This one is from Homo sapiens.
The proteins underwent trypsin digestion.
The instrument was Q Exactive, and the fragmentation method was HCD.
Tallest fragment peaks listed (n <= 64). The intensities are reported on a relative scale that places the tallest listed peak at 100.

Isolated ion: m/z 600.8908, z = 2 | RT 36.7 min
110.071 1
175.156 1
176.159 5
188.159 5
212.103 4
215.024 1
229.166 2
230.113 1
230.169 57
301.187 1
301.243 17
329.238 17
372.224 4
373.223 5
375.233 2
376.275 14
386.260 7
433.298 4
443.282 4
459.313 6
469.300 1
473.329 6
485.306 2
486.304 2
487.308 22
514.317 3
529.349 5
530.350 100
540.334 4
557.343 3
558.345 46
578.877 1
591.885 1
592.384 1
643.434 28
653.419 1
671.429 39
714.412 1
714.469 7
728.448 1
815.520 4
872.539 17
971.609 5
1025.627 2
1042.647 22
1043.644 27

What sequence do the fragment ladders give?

The precursor has m/z 600.8908 and charge 2+, which gives a neutral mass of 1199.767 Da.

y series, read from the C-terminus, beginning at water plus a proton (19.018):
y1 376.275: +357.257 = K(+229.16)
y2 433.298: +57.023 = G
y3 530.350: +97.052 = P
y4 643.434: +113.084 = L/I
y5 714.469: +71.035 = A
y6 815.520: +101.051 = T
y7 872.539: +57.019 = G
Remainder from the last y ion to MH+: 328.24 = V with the terminal +229.16

Start at 1.007 (a proton) and follow the b series from the N-terminus:
b1 329.238: +328.231 = V with the terminal +229.16
b2 386.260: +57.022 = G
b3 487.308: +101.048 = T
b4 558.345: +71.037 = A
b5 671.429: +113.084 = L/I
From the end of the b ladder to the whole peptide (MH+, less water): 511.33 = an unresolved gap

Matched to (tmt)-VGTALPGK(tmt), 1199.764 Da calc. The masses do not tell L from I, so that choice is not read from the ladders.

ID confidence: high, 99%
Explained peaks: 212.103 [int. GTA-H2O], 230.113 [int. GTA], 230.169 [whole tag], 301.243 [a1], 329.238 [b1], 376.275 [y1], 386.260 [b2], 433.298 [y2], 459.313 [a3], 469.300 [b3-H2O], 487.308 [b3], 530.350 [y3], 540.334 [b4-H2O], 558.345 [b4], 591.885 [prec-H2O++], 592.384 [prec-H2O++ isotope], 643.434 [y4], 653.419 [b5-H2O], 671.429 [b5], 714.469 [y5], 815.520 [y6], 872.539 [y7]